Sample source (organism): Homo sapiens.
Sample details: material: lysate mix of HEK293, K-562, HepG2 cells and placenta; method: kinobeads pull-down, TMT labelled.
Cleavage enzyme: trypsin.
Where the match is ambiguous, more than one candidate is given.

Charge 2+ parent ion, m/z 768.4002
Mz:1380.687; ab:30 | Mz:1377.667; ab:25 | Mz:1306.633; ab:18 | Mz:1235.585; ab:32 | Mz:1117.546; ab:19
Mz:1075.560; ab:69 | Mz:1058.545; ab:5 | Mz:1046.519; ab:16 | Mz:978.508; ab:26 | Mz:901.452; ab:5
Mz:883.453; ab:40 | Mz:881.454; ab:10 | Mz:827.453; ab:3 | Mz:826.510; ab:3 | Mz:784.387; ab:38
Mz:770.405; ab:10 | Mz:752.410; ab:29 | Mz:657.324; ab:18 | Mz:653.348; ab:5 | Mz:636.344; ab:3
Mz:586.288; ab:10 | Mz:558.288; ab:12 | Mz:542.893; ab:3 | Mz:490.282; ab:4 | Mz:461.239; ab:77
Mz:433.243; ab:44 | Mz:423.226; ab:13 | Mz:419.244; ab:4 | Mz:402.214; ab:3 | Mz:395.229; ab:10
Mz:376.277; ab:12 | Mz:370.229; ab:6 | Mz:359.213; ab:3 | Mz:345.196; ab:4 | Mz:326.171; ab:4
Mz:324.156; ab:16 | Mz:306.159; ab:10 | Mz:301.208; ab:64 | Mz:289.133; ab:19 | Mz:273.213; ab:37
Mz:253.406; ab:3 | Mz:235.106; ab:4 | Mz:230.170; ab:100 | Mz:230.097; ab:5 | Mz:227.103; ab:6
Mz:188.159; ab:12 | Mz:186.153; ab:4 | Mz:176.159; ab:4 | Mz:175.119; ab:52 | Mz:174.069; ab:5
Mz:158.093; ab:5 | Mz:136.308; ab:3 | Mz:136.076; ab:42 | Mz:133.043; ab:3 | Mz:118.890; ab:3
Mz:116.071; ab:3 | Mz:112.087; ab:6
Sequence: [TMT6plex]-AC[Carbamidomethyl]PPEVYAIMR (confidence 99%)
Modified residues: a TMT 6/10/11-plex tag on the N-terminus and carbamidomethylation on C2 | Monoisotopic mass: 1534.7839 Da | Precursor error: +1.3 ppm | Backbone bonds with an ion: 10 of 10 | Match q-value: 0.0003 | From protein: High affinity nerve growth factor receptor (NTRK1, P04629) | Organism: Homo sapiens
Explained peaks: cleaved tag = 230.170; b2 = 461.239; y9 = 1075.560; b1 = 301.208; y1 = 175.119; a2 = 433.243; imm. Y = 136.076; b6 = 883.453; b5 = 784.387; a1 = 273.213; y10 = 1235.585; y6 = 752.410; y8 = 978.508; y2-NH3 = 289.133; b8 = 1117.546; internal PPEVYA = 657.324; internal PPE = 324.156; b7 = 1046.519; internal PPEV = 423.226; b3 = 558.288; internal PPEVY = 586.288; y7 = 881.454; y2 = 306.159; imm. R-NH3 = 112.087; internal PE = 227.103; y1-NH3 = 158.093; y5 = 653.348; y9-NH3 = 1058.545; internal PEV = 326.171; internal YA = 235.106; y3 = 419.244; y4 = 490.282; imm. C(cam) = 133.043; y3-NH3 = 402.214